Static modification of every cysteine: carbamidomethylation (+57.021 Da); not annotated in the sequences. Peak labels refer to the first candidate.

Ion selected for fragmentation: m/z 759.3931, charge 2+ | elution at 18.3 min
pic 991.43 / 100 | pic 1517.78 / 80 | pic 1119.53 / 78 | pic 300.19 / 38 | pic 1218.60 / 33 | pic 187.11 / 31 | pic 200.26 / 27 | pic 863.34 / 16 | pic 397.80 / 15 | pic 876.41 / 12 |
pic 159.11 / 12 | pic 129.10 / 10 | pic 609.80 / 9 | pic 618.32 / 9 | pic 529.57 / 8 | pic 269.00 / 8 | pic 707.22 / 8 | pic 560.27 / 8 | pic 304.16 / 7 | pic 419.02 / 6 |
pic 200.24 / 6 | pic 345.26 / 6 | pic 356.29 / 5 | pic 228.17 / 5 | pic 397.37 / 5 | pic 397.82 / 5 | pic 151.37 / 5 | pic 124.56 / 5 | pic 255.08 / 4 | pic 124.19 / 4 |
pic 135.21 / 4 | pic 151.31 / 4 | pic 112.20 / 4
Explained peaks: 618.32: y5, 876.41: y7, 991.43: y8, 1119.53: y9, 560.27: y9++, 1218.60: y10, 609.80: y10++, 187.11: b2, 300.19: b3, 129.10: y1-H2O, 159.11: a2, 1517.78: parent, 228.17: internal VK
Potential peptides:
* SVIVKDEEGEERK [very strong, 99%]
Modified residues: none
Molecular formula: C63H108N18O25
Backbone bonds with an ion: 6 of 12
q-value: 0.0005
Source protein: DNA-directed RNA polymerase subunit beta (rpoB, A0A0B7GX19)
Residues: 252-264
Order not fixed by the main ion series: S1-V2, G9-K13

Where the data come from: Conditions of this sample: organism: Treponema phagedenis; material: cell pellet. The enzyme used for digestion was trypsin. Analysis was carried out on Q Exactive.